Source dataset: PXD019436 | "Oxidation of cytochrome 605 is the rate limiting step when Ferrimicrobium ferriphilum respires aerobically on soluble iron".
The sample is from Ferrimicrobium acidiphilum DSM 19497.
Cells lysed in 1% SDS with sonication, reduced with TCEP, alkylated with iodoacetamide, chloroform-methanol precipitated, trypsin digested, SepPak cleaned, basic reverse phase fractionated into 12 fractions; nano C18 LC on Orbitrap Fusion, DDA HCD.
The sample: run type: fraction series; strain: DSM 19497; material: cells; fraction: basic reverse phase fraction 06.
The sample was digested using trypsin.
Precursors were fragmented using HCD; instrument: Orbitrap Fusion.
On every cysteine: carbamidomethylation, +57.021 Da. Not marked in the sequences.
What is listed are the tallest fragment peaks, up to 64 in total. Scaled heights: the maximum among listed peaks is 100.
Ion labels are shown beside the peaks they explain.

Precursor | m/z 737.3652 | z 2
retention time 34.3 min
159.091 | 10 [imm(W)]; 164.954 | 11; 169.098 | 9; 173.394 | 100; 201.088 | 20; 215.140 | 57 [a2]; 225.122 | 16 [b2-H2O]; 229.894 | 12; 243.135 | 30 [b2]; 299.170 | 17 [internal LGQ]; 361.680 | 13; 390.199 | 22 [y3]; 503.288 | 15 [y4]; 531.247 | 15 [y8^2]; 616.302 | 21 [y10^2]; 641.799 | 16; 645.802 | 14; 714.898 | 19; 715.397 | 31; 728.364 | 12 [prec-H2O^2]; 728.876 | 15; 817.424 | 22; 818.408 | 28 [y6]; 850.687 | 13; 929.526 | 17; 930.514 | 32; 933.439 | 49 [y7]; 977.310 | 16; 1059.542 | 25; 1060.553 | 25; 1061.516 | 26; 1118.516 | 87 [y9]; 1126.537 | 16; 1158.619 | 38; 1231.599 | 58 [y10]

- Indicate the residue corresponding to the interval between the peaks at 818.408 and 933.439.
  The gap is 115.031, which matches aspartate (D), residue mass 115.027.

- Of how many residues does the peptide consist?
  12 residues in total.

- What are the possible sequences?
  EILGQDWELDQK (near certain)

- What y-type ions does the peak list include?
  y3, y4, y6, y7, y8, y9 and y10.